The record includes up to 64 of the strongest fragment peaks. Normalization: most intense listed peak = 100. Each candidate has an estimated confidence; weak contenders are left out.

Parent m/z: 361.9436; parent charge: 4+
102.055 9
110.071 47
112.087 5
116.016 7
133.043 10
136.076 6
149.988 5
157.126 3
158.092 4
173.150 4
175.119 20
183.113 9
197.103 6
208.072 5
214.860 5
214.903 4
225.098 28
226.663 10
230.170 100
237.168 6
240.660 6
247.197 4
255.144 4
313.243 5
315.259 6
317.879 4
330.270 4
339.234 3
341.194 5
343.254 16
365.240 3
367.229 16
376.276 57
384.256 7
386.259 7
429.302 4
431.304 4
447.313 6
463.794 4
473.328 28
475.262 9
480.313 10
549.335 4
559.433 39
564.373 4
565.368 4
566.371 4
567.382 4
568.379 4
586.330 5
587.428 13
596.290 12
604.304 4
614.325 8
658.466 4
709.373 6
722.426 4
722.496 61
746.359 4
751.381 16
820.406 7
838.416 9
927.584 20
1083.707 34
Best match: SHTNRLEC(+57.02)AK(+229.16) [99%]
Mods: carbamidomethylation on C8 and a TMT 6/10/11-plex tag on K10 | Chemical formula: C56[13C]4H102N19[15N]O19S | Monoisotopic mass: 1443.7455 Da | Mass error: -0.2 ppm | Source protein: Extracellular matrix protein 1 (ECM1, Q16610) | Position in protein: 225-234 | Precursor neutral mass: 1443.745 Da
Assignments:
mz,ion
376.276,y1
447.313,y2
225.098,b2
596.290,b5
709.373,b6
838.416,b7
429.302,y2-H2O
820.406,b7-H2O
197.103,a2
102.055,imm E
110.071,imm H
112.087,imm R-NH3
133.043,imm C(cam)
230.170,whole tag

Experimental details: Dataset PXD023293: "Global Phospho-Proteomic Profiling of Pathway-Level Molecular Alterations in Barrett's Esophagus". The sample was taken from Homo sapiens. Experimental condition: material: esophageal biopsy; multiplexed: Barrett's esophagus, paired adjacent normal and non-Barrett's control biopsies. Cleavage enzyme: trypsin. Spectra were acquired on Q Exactive HF-X. Note that fragments of known charge are reported as if singly charged.